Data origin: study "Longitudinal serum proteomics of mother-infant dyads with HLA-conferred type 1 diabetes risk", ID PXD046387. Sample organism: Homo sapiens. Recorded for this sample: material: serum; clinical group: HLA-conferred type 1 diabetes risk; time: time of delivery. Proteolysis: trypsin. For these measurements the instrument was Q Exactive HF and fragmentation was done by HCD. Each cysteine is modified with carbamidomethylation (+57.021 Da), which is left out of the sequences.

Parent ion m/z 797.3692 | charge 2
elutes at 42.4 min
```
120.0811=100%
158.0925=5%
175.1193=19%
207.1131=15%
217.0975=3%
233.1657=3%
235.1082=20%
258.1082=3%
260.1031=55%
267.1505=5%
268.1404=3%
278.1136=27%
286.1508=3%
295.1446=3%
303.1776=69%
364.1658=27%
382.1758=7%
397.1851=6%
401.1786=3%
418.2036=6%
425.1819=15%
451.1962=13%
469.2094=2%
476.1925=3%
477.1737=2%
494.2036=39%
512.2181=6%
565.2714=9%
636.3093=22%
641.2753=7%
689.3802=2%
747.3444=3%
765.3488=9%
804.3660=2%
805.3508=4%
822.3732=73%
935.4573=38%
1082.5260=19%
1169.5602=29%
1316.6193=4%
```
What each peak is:
y1 +R	175.12
y3 +GA	303.18
y4 +D	418.20
y5 +F	565.27
y6 +A	636.31
y7 +E	765.35
y8 +G	822.37
y9 +L	935.46
y10 +F	1082.53
y11 +S	1169.56
y12 +F	1316.62
b2 +(carb)-SF	278.11
b3 +F	425.18
b4 +S	512.22
y1-NH3	158.09
y3-NH3	286.15
y4-NH3	401.18
y7-H2O	747.34
y8-H2O	804.37
y8-NH3	805.35
b2-H2O	260.10
b4-H2O	494.20
b5-H2O	641.28
a3	397.19
int(FS-CO)	207.11
int(FS-H2O)	217.10
int(FS)	235.11
int(GEA)	258.11
int(FF-CO)	267.15
int(FF)	295.14
int(FFS-H2O)	364.17
int(FFS)	382.18
F immonium	120.08
Peptide matches:
1) (carb)-SFFSFLGEAFDGAR - highly likely
Chemical formula: C74H100N18O22
Error: -1.3 ppm
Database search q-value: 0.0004
Residues whose order the peaks leave open: S1-F2, G12-A13